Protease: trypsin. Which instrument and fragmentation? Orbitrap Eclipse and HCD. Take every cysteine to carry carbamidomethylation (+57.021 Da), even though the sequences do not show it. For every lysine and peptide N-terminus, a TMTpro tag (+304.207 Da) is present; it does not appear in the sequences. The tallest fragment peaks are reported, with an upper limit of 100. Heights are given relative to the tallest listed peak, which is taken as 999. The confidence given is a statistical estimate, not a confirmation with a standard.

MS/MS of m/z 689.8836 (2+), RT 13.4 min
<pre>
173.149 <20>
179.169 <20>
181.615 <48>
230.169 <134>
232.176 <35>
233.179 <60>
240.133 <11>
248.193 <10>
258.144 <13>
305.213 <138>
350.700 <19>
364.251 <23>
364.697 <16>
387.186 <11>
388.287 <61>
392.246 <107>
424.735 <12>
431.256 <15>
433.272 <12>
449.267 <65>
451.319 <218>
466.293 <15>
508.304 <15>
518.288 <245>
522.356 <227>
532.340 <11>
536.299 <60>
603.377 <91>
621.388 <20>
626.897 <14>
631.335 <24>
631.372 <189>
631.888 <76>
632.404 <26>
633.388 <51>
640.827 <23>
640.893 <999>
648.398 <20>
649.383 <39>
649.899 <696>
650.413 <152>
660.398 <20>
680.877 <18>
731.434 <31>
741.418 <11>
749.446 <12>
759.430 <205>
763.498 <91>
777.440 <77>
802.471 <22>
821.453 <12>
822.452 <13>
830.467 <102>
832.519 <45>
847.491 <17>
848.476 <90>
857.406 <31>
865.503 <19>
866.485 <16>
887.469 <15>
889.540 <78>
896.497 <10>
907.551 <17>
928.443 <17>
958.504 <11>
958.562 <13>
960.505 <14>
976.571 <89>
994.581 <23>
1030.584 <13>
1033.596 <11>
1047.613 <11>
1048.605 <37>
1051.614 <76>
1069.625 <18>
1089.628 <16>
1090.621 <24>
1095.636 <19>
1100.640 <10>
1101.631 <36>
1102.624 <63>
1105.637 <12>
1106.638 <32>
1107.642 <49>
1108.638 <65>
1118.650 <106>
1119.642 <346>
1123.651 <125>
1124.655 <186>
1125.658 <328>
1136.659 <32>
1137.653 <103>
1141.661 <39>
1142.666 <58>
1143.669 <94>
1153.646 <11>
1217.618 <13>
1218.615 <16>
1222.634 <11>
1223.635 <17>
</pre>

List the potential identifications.
SGS[Phospho]IQAK (near certain, 99%)

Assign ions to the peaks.
parent-H3PO4²⁺	640.893
b3-H3PO4	518.288
y2	522.356
y1	451.319
b5-H3PO4	759.430
b4-H3PO4	631.372
y3	650.413
whole tag	305.213
b1	392.246
b6-H3PO4	830.467
y4	763.498
y6-H3PO4	889.540
b2	449.267
y3-NH3	633.388
y5-H3PO4	832.519
b5	857.406
y3-H2O	632.404
a1	364.251
parent-H2O²⁺	680.877
b6	928.443
b2-H2O	431.256

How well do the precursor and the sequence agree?
Calculated m/z: 689.8830; error: +0.9 ppm.

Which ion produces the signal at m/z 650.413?
The identity of the m/z 650.413 peak is y3: the last 3 residues (QAK), charge 1+.

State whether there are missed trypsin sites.
None were missed.